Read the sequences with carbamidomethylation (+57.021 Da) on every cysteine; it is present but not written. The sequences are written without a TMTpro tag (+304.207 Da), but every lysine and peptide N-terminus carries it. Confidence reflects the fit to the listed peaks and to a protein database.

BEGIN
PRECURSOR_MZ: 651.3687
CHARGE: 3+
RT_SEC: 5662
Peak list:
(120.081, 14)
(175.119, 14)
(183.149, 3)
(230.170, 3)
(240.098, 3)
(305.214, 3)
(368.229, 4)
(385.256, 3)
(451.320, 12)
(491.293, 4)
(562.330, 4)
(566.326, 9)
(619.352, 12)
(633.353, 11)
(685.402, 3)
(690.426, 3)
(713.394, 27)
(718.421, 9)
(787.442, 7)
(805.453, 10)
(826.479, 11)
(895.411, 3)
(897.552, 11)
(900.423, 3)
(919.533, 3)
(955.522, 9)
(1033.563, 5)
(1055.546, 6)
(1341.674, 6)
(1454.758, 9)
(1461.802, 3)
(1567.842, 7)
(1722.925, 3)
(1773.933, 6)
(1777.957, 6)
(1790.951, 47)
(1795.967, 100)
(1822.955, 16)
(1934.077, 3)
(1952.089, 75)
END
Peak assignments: {"y1 +R": 175.119, "y3 +PL": 385.256, "y8": 897.552, "y14": 1461.802, "b1 +W": 491.293, "b2 +A": 562.330, "b3 +G": 619.352, "b4 +V": 718.421, "b5 +S": 805.453, "b7 +LD(na)": 1055.546, "b10 +QSA": 1341.674, "b11 +L": 1454.758, "b12 +L": 1567.842, "y3-NH3": 368.229, "b5-H2O": 787.442, "a4": 690.426, "prec": 1952.089, "intact tag": 305.214}
Likeliest peptide: WAGVSLDQSALLPLR + a sodium ion in place of a proton (+21.982 Da) (site open) (90%)
Taxon: Rattus norvegicus
Measured neutral mass: 1951.084 Da

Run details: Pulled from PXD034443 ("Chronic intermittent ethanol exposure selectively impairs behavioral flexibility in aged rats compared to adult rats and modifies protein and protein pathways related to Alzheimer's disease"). Source species: Rattus norvegicus. Conditions of this sample: material: hippocampus; time: young adult (8 weeks old at start); tmt mix: ethanol gavage and water gavage rats; fraction: 15. The digest was prepared with trypsin. The data come from Q Exactive HF.